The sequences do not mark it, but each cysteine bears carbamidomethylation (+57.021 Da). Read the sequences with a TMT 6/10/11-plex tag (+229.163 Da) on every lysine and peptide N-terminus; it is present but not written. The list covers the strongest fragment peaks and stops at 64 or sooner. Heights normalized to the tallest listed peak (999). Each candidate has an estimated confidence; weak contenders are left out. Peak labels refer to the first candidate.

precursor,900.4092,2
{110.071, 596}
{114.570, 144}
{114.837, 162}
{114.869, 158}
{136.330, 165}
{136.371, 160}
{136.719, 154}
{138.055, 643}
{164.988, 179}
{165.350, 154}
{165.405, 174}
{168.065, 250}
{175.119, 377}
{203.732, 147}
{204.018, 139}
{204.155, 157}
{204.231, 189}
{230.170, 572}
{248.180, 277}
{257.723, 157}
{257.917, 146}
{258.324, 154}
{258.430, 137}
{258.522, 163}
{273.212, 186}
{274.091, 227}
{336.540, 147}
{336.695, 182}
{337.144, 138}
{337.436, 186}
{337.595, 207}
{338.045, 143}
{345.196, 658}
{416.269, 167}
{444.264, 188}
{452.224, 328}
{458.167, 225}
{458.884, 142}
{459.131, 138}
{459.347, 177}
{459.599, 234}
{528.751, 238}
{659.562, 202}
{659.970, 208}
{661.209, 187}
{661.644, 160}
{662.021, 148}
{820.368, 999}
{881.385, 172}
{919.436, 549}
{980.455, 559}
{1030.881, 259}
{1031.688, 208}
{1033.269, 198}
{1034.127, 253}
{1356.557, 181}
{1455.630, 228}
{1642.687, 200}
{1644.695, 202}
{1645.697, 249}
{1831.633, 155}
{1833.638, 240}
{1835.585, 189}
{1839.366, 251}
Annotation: 820.368 (b5) | 345.196 (b1) | 110.071 (H immonium) | 230.170 (tag ion) | 980.455 (y7) | 919.436 (b6) | 175.119 (y1) | 452.224 (y3) | 528.751 (b7++) | 1455.630 (y11) | 444.264 (b2) | 1356.557 (y10) | 881.385 (y6) | 416.269 (a2)
Proposed peptide: DVTCDVHYENYR [confident, 99%]
Mods: only the fixed ones | Matched intensity: 38% | Backbone bonds with an ion: 7 of 11

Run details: Organism(s): Mus musculus. Sample conditions: material: primary lung fibroblasts; tmt channels: control, hypoosmotic, hyperosmotic, low temperature, high temperature (duplicates) mixed in one run. The protease here was trypsin. Acquisition: HCD on Q Exactive.